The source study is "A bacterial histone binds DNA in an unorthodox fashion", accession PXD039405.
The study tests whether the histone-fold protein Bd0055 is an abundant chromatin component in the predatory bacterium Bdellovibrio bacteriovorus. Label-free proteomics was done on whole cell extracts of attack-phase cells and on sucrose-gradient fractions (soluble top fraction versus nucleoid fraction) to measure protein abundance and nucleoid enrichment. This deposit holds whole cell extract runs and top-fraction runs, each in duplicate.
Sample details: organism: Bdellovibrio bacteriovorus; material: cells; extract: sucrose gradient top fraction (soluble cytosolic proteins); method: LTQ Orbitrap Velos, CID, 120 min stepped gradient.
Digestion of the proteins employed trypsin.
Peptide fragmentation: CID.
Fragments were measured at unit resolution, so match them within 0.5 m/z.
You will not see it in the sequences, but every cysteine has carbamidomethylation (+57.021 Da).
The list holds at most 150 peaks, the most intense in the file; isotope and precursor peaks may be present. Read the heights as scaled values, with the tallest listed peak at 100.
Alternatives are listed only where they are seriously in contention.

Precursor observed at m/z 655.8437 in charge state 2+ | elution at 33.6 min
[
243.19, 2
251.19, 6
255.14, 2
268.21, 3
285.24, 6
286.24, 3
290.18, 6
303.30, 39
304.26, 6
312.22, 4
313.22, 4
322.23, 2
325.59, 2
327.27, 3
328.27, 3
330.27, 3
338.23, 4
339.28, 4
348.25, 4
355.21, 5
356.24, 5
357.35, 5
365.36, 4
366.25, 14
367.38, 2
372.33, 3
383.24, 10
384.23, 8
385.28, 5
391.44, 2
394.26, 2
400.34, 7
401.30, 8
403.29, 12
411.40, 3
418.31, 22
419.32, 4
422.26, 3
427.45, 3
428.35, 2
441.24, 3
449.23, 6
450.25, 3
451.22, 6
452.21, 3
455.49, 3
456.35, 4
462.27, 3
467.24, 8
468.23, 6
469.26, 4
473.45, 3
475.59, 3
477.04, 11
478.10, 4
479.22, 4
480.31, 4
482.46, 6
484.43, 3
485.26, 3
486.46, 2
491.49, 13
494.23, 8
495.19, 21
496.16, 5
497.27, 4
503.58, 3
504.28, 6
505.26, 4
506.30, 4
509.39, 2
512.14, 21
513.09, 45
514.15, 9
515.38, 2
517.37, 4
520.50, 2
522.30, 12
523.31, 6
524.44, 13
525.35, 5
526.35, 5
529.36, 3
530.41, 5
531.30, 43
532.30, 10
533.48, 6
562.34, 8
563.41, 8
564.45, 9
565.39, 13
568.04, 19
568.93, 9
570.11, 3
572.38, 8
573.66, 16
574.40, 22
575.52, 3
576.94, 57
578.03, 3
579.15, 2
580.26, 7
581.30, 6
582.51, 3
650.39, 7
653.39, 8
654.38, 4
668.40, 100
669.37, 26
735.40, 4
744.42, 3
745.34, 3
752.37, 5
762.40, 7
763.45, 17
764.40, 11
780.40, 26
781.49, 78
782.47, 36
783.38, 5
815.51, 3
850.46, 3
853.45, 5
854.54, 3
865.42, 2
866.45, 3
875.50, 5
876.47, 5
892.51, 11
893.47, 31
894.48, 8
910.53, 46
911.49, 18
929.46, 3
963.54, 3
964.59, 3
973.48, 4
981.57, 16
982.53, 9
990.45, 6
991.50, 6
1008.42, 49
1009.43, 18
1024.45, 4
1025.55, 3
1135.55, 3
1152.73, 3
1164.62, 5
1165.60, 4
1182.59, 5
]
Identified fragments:
y2-H2O 285.24
y2 303.30
b4-H2O 312.22
b5-H2O 383.24
b5 401.30
y3 418.31
y3 13C 419.32
y8++ 491.49
b6-H2O 512.14
y4 531.30
y4 13C 532.30
y10++ 576.94
y5-H2O 650.39
y5 668.40
y5 13C 669.37
b8-H2O 762.40
y6-H2O or b8-NH3 763.45
b8 780.40
y6 781.49
y6 13C 782.47
b9-H2O 875.50
y7-H2O 892.51
b9 893.47
b9 13C 894.48
y7 910.53
y7 13C 911.49
y8-H2O 963.54
y8 981.57
y8 13C 982.53
b10-H2O 990.45
b10-NH3 991.50
b10 1008.42
b10 13C 1009.43
y10 1152.73
b11 1164.62
b11 13C 1165.60
ID: GTGNAEIHLDRK
Confidence in the match: confident, 99%
Modified residues: none
Elemental formula: C54H91N19O19
Precursor mass error: -0.8 ppm
Intensity explained: 55%
Backbone bonds with an ion: 9 of 11
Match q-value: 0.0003
Protein: Transcription termination factor Rho (rho, A0A1Z3NDS0)
Precursor neutral mass: 1309.673 Da
Order not fixed by the main ion series: G1-T2, G3-N4